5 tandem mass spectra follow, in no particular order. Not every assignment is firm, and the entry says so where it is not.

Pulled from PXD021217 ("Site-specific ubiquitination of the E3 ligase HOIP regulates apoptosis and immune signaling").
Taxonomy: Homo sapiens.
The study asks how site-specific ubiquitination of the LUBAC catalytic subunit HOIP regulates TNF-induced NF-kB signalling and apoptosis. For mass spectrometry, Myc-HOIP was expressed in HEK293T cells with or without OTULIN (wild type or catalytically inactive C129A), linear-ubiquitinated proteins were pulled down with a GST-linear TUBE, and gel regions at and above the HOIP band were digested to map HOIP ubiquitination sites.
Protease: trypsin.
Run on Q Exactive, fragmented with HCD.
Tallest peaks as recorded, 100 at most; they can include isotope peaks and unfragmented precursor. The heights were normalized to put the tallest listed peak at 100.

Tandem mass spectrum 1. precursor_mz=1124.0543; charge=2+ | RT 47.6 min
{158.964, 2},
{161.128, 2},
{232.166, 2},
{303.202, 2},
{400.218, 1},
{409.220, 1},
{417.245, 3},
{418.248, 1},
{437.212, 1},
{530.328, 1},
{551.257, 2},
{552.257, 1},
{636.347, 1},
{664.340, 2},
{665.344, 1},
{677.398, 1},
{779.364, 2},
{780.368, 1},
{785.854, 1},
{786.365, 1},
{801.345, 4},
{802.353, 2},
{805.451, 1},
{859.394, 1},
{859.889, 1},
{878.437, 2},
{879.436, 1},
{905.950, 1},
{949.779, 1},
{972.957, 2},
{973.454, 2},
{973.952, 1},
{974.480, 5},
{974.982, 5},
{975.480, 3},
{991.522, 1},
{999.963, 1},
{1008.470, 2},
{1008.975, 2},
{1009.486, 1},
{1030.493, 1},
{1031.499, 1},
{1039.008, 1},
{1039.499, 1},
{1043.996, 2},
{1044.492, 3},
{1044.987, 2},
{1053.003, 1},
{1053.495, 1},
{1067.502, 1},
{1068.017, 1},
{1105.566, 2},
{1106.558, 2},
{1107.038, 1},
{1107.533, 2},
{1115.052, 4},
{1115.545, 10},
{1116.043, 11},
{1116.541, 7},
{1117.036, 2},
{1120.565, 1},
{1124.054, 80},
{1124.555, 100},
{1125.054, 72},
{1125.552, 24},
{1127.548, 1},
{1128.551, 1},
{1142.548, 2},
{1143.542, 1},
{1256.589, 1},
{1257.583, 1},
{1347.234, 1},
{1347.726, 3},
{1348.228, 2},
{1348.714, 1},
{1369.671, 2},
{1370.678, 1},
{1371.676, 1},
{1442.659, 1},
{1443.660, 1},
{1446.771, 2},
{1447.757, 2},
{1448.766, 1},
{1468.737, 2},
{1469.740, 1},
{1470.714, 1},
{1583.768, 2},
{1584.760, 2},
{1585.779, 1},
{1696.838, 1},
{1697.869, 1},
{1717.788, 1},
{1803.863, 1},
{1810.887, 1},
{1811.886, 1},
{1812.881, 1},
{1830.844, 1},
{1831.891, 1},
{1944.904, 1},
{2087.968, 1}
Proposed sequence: LGEHNIEVLEGNEQFINAAK plus a sodium ion in place of a proton (+21.982 Da), site not determined
Match probability: 40%
Interpreted peaks: 409.220 a4, 437.212 b4, 551.257 b5, 552.257 b5 13C, 636.347 a6, 664.340 b6, 665.344 b6 13C, 905.950 y16 2+, 974.480 y17 2+, 974.982 y17 2+ 13C, 975.480 y17 2+ 13C2, 1030.493 y18-NH3 2+, 1039.008 y18 2+, 1067.502 y19 2+, 1115.052 precursor-H2O 2+, 1115.545 precursor-NH3 2+, 1116.043 precursor-NH3 2+ 13C, 1116.541 precursor-NH3 2+ 13C2, 1117.036 precursor-NH3 2+ 13C3, 1124.054 precursor 2+, 1124.555 precursor 2+ 13C, 1125.054 precursor 2+ 13C2, 1125.552 precursor 2+ 13C3, 1583.768 y14, 1584.760 y14 13C, 1696.838 y15, 1810.887 y16, 1811.886 y16 13C, 1812.881 y16 13C2

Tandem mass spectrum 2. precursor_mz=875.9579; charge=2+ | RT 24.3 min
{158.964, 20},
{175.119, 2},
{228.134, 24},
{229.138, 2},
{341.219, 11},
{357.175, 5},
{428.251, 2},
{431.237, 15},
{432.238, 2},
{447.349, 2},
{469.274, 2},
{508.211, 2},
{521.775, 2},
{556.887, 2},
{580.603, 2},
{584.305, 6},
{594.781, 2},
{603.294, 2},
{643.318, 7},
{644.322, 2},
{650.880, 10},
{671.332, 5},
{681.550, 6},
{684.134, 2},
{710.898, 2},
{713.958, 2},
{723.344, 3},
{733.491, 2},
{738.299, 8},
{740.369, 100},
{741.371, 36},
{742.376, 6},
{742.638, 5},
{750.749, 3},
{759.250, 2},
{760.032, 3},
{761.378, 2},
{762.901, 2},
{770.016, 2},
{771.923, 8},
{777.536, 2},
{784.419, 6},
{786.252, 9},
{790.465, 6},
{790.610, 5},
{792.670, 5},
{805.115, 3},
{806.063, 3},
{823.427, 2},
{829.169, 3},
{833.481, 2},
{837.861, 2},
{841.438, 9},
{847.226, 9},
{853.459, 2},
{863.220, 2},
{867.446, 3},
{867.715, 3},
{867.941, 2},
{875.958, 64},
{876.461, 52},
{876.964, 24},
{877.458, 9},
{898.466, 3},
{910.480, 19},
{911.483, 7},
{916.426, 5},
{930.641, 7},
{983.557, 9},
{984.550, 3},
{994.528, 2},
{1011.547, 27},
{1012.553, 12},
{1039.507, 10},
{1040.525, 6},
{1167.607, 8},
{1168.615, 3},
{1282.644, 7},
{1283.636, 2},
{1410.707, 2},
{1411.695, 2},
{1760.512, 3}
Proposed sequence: AK[Formyl]IQDKEGIPPDQQR
Match probability: 60%
Also possible: [Formyl]-AKIQDKEGIPPDQQR 30%
The doubt is over which residue is modified.
Interpreted peaks under the best match: 175.119 y1, 228.134 b2, 229.138 b2 13C, 341.219 b3, 357.175 internal-IQD, 428.251 internal-KEGI, 431.237 y3, 432.238 y3 13C, 469.274 b4, 584.305 b5, 643.318 y5, 644.322 y5 13C, 723.344 y6-NH3, 740.369 y6, 741.371 y6 13C, 742.376 y6 13C2, 823.427 b7-H2O, 841.438 b7, 853.459 y7, 867.446 precursor-NH3 2+, 867.941 precursor-NH3 2+ 13C, 875.958 precursor 2+, 876.461 precursor 2+ 13C, 876.964 precursor 2+ 13C2, 877.458 precursor 2+ 13C3, 898.466 b8, 910.480 y8, 911.483 y8 13C, 983.557 a9, 994.528 b9-NH3, 1011.547 b9, 1012.553 b9 13C, 1039.507 y9, 1167.607 y10, 1168.615 y10 13C, 1282.644 y11, 1283.636 y11 13C, 1410.707 y12

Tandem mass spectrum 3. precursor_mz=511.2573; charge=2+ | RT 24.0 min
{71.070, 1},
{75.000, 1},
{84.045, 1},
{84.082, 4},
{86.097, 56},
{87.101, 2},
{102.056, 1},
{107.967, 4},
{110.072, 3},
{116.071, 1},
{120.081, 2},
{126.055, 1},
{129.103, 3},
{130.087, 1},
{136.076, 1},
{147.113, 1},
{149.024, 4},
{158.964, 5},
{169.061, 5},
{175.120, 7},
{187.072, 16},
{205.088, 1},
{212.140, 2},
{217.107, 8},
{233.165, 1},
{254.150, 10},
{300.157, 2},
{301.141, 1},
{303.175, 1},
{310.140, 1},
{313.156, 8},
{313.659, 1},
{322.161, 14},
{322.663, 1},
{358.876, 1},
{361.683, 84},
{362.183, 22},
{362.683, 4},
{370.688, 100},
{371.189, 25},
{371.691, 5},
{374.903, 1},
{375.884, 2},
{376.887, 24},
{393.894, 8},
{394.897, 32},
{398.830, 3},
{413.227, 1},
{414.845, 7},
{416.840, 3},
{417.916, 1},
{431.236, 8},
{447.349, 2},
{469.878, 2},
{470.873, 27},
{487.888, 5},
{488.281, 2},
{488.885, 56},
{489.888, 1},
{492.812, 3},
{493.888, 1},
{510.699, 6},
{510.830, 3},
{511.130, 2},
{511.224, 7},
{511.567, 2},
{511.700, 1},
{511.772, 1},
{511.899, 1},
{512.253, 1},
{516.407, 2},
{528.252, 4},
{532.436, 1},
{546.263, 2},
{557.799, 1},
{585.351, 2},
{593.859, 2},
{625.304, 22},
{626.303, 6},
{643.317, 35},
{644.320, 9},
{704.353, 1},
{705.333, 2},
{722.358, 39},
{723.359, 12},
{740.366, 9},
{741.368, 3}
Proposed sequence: no reliable match

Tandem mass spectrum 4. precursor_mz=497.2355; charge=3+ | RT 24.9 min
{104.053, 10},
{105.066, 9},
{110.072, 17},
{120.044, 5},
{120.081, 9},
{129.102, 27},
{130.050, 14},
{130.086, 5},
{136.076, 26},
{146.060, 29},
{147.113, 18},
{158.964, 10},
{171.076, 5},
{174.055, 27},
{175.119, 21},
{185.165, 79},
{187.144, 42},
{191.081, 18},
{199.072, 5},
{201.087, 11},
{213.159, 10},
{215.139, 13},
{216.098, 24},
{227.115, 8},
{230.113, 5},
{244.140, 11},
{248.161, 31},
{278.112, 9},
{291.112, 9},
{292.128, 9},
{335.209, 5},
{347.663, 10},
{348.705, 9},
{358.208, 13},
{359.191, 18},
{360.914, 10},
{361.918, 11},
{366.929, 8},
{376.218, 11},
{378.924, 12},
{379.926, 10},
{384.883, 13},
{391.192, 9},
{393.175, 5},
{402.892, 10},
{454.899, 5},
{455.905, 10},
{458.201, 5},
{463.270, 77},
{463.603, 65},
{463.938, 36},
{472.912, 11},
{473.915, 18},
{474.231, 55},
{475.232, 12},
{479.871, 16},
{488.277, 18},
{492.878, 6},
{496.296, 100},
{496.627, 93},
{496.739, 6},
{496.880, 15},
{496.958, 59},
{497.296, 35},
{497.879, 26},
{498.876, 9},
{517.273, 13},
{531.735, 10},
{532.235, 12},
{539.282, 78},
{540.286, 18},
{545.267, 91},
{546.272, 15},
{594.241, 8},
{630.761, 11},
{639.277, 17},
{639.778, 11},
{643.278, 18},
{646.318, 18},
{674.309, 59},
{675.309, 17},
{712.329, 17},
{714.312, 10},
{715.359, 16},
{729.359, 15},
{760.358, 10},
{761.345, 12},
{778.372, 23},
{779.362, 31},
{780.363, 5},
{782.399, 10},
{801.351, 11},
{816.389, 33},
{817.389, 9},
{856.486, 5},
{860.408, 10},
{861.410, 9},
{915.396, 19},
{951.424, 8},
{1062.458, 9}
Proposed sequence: SRTEAESW[Trp->Kynurenin]YQTK
Match probability: 90%
Modified residues: oxidation to kynurenine on W8; Elemental formula: C63H96N18O24; Cleavages seen: 9 of 11; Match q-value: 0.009
Interpreted peaks: 129.102 y1-H2O, 130.086 y1-NH3, 136.076 immonium Y, 147.113 y1, 227.115 b2-NH3, 244.140 b2, 248.161 y2, 358.208 y3-H2O, 359.191 y3-NH3, 376.218 y3, 393.175 internal-YQT, 474.231 b4, 475.232 b4 13C, 517.273 a5, 539.282 y4, 540.286 y4 13C, 545.267 b5, 546.272 b5 13C, 646.318 a6, 674.309 b6, 675.309 b6 13C, 712.329 y5-NH3, 729.359 y5, 761.345 b7, 816.389 y6, 817.389 y6 13C, 951.424 b8

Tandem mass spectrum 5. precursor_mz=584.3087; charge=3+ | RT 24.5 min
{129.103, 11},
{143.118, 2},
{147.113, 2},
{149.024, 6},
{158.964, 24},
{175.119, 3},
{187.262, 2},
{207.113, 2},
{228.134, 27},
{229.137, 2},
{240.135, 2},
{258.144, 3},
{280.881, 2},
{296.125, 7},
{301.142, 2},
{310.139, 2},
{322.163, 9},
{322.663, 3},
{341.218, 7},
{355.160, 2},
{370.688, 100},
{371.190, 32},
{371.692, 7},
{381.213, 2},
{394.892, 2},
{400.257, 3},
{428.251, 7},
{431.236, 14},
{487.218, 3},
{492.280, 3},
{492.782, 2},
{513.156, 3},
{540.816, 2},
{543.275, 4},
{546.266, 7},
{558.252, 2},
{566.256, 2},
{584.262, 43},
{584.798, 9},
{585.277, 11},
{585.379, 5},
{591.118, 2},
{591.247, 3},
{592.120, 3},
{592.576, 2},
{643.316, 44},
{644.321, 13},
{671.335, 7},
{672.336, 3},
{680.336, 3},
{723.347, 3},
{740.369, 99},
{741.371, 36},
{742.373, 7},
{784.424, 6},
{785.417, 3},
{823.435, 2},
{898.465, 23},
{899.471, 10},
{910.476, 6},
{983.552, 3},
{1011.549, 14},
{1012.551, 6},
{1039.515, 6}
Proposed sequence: AK[Formyl]IQDKEGIPPDQQR
Match probability: 75%
Also possible: [Formyl]-AKIQDKEGIPPDQQR 10%
The doubt is over which residue is modified.
Interpreted peaks under the best match: 175.119 y1, 228.134 b2, 229.137 b2 13C, 240.135 internal-KE-H2O, 258.144 internal-KE, 310.139 internal-PPD, 322.163 y5 2+, 322.663 y5 2+ 13C, 341.218 b3, 370.688 y6 2+, 371.190 y6 2+ 13C, 371.692 y6 2+ 13C2, 428.251 internal-KEGI, 431.236 y3, 546.266 y4, 566.256 internal-PPDQQ, 643.316 y5, 644.321 y5 13C, 723.347 y6-NH3, 740.369 y6, 741.371 y6 13C, 742.373 y6 13C2, 823.435 b7-H2O, 898.465 b8, 899.471 b8 13C, 910.476 y8, 983.552 a9, 1011.549 b9, 1012.551 b9 13C, 1039.515 y9